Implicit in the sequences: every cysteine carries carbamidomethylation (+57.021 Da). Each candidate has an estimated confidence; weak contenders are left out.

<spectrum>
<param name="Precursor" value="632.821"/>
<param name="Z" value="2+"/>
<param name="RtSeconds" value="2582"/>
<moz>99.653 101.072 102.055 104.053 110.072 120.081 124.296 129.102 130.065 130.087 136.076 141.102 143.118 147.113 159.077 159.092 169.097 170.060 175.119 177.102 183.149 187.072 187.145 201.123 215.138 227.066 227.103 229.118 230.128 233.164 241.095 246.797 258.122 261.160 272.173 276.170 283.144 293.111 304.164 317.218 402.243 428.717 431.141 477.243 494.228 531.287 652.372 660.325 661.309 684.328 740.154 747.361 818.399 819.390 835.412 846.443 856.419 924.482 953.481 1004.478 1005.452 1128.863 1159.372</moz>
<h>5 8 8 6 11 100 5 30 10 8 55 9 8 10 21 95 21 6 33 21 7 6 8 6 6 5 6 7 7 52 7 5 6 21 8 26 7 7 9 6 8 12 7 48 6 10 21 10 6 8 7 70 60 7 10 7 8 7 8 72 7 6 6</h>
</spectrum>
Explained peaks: 175.12 -> y1+ +R, 402.24 -> y3+ +IN, 531.29 -> y4+ +E, 660.33 -> y5+ +E, 747.36 -> y6+ +S, 818.40 -> y7+ +A, 1004.48 -> y8+ +W, 261.16 -> b2+ +FL, 494.23 -> y8-NH3++, 233.16 -> a2+, 159.08 -> AS internal, 230.13 -> WA-CO internal, 258.12 -> WA internal, 102.06 -> imm. E, 120.08 -> imm. F, 159.09 -> imm. W
Call: FLWASEEINR (confidence 99%)
Calculated monoisotopic mass: 1263.6248 Da; Backbone bonds with an ion: 7 of 9; Protein: tyrosine--tRNA ligase (TGGT1_251880, S7V0F3); Residues: 303-312; Measured neutral mass: 1263.627 Da

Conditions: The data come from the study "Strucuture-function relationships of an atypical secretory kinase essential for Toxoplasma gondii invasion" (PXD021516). Species sampled: Toxoplasma gondii GT1. Proteolysis: trypsin. Instrument for these spectra: Q Exactive Plus.